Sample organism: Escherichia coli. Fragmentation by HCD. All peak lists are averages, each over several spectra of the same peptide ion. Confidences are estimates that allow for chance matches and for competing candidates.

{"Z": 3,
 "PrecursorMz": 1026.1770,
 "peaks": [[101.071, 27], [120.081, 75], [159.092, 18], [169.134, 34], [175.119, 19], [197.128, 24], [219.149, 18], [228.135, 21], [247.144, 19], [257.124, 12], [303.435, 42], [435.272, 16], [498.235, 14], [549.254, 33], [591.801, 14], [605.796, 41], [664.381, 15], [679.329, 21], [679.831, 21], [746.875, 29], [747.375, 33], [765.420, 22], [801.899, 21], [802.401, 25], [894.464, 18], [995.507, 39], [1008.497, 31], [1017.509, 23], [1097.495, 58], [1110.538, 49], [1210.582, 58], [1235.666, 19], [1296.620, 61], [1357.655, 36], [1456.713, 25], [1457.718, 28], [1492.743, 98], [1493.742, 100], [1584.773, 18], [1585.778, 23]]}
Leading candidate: EGVGVHAFNGEIFVQPVWDTETTQLFR (secure, 99%)
Calculated monoisotopic mass: 3075.5090 Da
Bonds covered: 13 of 26
Peak assignments: 101.071 = immonium Q; 120.081 = immonium F; 159.092 = immonium W; 169.134 = internal PV-CO; 175.119 = y1; 197.128 = internal PV; 219.149 = internal FV-CO; 228.135 = internal VQ; 247.144 = internal FV; 435.272 = y3; 498.235 = internal PVWD; 549.254 = b11 2+; 605.796 = b12 2+; 664.381 = y5; 679.329 = b13 2+; 679.831 = b13 2+ isotope; 746.875 = y12 2+; 747.375 = y12 2+ isotope; 765.420 = y6; 801.899 = y13-H2O 2+; 802.401 = y13-NH3 2+; 894.464 = y7; 995.507 = y8; 1097.495 = b11; 1110.538 = y9; 1210.582 = b12; 1296.620 = y10; 1357.655 = b13; 1456.713 = b14; 1457.718 = b14 isotope; 1492.743 = y12; 1493.742 = y12 isotope; 1584.773 = b15; 1585.778 = b15 isotope